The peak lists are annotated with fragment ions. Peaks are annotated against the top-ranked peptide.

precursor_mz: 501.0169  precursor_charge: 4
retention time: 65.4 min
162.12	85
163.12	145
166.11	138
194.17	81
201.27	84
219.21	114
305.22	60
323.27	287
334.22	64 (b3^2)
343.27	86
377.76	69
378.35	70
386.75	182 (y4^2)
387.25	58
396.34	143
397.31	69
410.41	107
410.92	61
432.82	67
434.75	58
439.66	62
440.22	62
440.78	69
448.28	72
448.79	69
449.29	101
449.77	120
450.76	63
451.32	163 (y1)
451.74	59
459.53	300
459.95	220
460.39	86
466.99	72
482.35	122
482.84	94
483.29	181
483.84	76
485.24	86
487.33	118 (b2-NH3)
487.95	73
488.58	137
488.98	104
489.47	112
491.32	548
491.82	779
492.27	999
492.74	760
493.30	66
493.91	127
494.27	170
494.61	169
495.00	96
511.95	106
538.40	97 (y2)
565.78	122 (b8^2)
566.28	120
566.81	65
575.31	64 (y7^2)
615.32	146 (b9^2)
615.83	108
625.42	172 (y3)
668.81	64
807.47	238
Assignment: K[iTRAQ8plex]AYGGAYDVM[Oxidation]SSK[iTRAQ8plex]
Estimated probability: 55%
Competing matches: [iTRAQ8plex]-KAYGGAYDVM[Oxidation]SSK[iTRAQ8plex] [30%]
Measured neutral mass: 2000.038 Da

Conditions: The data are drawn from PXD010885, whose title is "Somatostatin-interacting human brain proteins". The sample was taken from Homo sapiens. Recorded for this sample: material: brain frontal lobe extract; clinical group: non-dementia postmortem; extract: streptavidin affinity capture eluate with biotinylated somatostatin peptide baits; mixed baits: SST28, SST14, SST14Δ7–10 control. Digest: trypsin. Spectra were recorded on Orbitrap Fusion ETD using CID fragmentation. Fragment tolerance: 0.5 m/z.